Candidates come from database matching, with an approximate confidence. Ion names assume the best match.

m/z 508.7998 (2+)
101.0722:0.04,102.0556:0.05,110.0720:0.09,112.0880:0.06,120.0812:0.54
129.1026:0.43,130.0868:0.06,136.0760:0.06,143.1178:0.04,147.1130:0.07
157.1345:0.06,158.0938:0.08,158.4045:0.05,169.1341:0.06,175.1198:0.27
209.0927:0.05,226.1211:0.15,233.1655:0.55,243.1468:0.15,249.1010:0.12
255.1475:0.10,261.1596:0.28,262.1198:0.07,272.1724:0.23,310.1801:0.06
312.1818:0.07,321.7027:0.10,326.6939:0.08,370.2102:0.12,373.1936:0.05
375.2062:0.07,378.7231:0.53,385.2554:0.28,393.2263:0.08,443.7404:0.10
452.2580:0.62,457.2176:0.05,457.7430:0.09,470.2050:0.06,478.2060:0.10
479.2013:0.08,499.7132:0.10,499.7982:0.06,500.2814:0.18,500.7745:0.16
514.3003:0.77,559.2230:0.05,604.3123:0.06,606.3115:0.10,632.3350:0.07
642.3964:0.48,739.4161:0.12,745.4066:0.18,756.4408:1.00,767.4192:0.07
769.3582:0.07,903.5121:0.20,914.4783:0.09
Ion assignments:
- 175.1198: y1 +R
- 272.1724: y2 +P
- 385.2554: y3 +I
- 514.3003: y4 +E
- 642.3964: y5 +K
- 321.7027: y5^2+
- 756.4408: y6 +N
- 378.7231: y6^2+
- 903.5121: y7 +F
- 452.2580: y7^2+
- 261.1596: b2 +LF
- 375.2062: b3 +N
- 632.3350: b5 +KE
- 158.0938: y1-17
- 255.1475: y2-17
- 739.4161: y6-17
- 370.2102: y6-17^2+
- 443.7404: y7-17^2+
- 243.1468: b2-18
- 233.1655: a2
- 499.7982: precursor-18^2+
- 500.2814: precursor-17^2+
- 262.1198: internal-FN
- 102.0556: E immonium
- 112.0880: R-17 immonium
- 120.0812: F immonium
Top hit: LFNKEIPR
Probability correct: 0.99
Matched intensity: 71%
Bonds covered: 7 of 7
Order not shown by the fragments: none

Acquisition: Material from Desulfofundulus sp. TPOSR was analysed. Protein digestion was performed with trypsin. The instrument in this experiment was Orbitrap Exploris 480; ions were fragmented by HCD.